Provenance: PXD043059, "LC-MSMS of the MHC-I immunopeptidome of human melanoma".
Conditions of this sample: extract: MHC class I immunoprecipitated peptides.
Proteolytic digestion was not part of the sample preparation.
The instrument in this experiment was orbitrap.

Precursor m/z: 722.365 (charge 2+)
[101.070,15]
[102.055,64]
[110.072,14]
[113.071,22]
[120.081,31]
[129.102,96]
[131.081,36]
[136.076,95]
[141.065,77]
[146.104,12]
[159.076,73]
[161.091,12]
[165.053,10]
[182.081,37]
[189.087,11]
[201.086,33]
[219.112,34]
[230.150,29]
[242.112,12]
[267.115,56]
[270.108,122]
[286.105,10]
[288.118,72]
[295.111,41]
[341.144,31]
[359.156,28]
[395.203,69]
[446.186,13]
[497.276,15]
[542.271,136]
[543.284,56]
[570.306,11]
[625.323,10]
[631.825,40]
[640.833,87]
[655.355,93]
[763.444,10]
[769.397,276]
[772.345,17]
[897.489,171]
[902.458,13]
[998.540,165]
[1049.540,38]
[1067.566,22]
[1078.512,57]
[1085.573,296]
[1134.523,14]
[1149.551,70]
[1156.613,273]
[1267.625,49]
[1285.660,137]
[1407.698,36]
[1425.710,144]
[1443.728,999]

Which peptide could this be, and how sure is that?
GTEASTKNIFGRY (very strong)

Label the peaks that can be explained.
* 182.08 = y1+
* 395.20 = y3+
* 542.27 = y4+
* 655.36 = y5+
* 769.40 = y6+
* 897.49 = y7+
* 998.54 = y8+
* 1085.57 = y9+
* 543.28 = y9++
* 1156.61 = y10+
* 1285.66 = y11+
* 159.08 = b2+
* 288.12 = b3+
* 359.16 = b4+
* 446.19 = b5+
* 902.46 = b9+
* 631.83 = b12++
* 1067.57 = y9-H2O+
* 141.07 = b2-H2O+
* 270.11 = b3-H2O+
* 341.14 = b4-H2O+
* 772.35 = b8-NH3+
* 131.08 = a2+
* 1443.73 = parent+
* 161.09 = int(ST-CO)
* 189.09 = int(ST)
* 201.09 = int(EA)
* 230.15 = int(TK)
* 102.06 = imm E
* 120.08 = imm F
* 136.08 = imm Y

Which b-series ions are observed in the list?
b2, b3, b4, b5, b9 and b12.